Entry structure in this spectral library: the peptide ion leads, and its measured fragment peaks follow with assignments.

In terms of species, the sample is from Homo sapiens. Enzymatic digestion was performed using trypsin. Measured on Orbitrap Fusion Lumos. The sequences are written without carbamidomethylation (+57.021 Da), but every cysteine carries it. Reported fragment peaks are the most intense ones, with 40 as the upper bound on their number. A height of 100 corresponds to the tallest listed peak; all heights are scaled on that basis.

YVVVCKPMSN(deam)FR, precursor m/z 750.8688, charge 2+
129.101 / 17,
136.074 / 27 <imm Y>,
147.112 / 10,
175.118 / 41 <y1>,
178.193 / 24,
185.091 / 14,
213.086 / 20,
235.142 / 36 <a2>,
237.133 / 10,
260.104 / 15 <int. VC>,
263.137 / 51 <b2>,
289.132 / 19 <int. CK>,
322.185 / 100 <y2>,
359.239 / 10,
362.205 / 30 <b3>,
367.075 / 11,
463.180 / 14,
488.279 / 88,
491.285 / 12,
559.249 / 9,
570.269 / 15 <y9++>,
694.888 / 17,
695.393 / 20,
807.933 / 53,
841.616 / 10,
880.422 / 16 <y7>,
901.427 / 12,
913.966 / 15,
915.452 / 14,
1039.470 / 11,
1040.448 / 34 <y8>,
1056.554 / 12,
1115.516 / 14,
1127.551 / 13,
1139.533 / 29 <y9>,
1140.522 / 16,
1179.542 / 12 <b10>,
1228.616 / 16,
1238.604 / 13 <y10>,
1239.582 / 10
ID confidence: firm, 99%